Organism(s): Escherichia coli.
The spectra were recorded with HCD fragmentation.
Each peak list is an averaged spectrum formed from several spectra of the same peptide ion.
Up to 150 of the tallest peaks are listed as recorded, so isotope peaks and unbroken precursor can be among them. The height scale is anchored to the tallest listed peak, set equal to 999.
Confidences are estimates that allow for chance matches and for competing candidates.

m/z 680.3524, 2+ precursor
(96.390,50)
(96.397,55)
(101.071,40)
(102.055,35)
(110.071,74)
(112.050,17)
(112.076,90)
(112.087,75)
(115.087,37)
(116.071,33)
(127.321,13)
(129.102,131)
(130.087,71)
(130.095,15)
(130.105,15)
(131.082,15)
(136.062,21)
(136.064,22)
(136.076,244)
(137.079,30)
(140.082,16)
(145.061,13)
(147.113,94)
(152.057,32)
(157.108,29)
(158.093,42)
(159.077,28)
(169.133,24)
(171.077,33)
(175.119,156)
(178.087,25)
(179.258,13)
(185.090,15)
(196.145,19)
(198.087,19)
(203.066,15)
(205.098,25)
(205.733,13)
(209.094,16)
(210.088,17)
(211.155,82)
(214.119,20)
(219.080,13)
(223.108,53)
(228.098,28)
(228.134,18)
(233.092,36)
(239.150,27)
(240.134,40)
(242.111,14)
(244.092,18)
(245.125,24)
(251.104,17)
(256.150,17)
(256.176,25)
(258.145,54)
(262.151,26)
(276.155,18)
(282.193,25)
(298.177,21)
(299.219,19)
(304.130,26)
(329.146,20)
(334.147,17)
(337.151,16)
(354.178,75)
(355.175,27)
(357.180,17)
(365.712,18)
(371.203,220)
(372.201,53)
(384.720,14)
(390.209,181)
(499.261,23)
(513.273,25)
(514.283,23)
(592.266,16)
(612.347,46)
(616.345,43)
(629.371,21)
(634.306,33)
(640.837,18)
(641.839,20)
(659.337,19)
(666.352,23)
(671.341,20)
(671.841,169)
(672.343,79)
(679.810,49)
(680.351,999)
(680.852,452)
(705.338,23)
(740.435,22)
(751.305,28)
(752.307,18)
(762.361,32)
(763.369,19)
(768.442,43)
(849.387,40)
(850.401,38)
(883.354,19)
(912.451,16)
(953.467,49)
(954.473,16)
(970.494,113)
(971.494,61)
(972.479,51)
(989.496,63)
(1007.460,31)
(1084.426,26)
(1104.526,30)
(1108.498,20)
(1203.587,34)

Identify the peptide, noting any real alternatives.
* RVDQLK[Formyl]SDQSR (high)

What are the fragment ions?
175.119 = y1; 262.151 = y2; 390.209 = y3; 592.266 = y5; 989.496 = y8; 1104.526 = y9; 1203.587 = y10; 256.176 = b2; 371.203 = b3; 499.261 = b4; 612.347 = b5; 768.442 = b6; 384.720 = b6^2+; 970.494 = b8; 157.108 = y1-H2O; 158.093 = y1-NH3; 245.125 = y2-NH3; 372.201 = y3-H2O; 972.479 = y8-NH3; 239.150 = b2-NH3; 354.178 = b3-NH3; 953.467 = b8-NH3; 740.435 = a6; 671.341 = prec-H2O^2+; 671.841 = prec-NH3^2+; 680.351 = prec^2+; 357.180 = internal DQL; 513.273 = internal DQLK[Formyl]; 101.071 = immonium Q; 112.087 = immonium R-NH3; 355.175 = b3-NH3 isotope; 672.343 = prec-NH3^2+ isotope; 680.852 = prec^2+ isotope; 954.473 = b8-NH3 isotope; 971.494 = b8 isotope

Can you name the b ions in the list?
b2, b3, b4, b5, b6 and b8.

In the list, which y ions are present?
y1, y2, y3, y5, y8, y9 and y10.

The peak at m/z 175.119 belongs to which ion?
The ion y1 accounts for m/z 175.119: the last residue (R), charge 1+.